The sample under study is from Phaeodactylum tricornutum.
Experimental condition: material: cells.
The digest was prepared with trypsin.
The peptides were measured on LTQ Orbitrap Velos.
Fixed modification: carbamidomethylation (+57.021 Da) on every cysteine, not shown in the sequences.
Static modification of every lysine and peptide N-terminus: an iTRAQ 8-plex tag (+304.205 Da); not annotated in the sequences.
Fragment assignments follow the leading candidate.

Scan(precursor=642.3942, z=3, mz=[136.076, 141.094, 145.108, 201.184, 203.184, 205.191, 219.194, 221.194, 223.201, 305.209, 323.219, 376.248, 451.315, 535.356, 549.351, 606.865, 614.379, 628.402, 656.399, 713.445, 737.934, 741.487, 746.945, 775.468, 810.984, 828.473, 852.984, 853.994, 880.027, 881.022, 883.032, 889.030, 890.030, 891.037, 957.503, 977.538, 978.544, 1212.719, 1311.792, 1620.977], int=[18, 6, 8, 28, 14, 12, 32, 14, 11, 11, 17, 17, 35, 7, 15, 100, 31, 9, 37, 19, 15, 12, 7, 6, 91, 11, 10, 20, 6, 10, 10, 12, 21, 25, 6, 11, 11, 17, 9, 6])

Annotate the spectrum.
[(451.315, "y1 +K"), (614.379, "y2 +Y"), (713.445, "y3 +V"), (828.473, "y4 +D"), (957.503, "y5 +Q[+0.9840]"), (775.468, "y10++"), (376.248, "b1 +A"), (323.219, "b3++ +LR"), (549.351, "b7++"), (1212.719, "b8 +D"), (606.865, "b8++"), (1311.792, "b9 +V"), (656.399, "b9++"), (737.934, "b10++ +Y"), (628.402, "b3-NH3"), (741.487, "b4-NH3"), (136.076, "imm(Y)"), (305.209, "intact tag")]

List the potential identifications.
ALRLPLQ[+0.9840]DVYK, probability 98%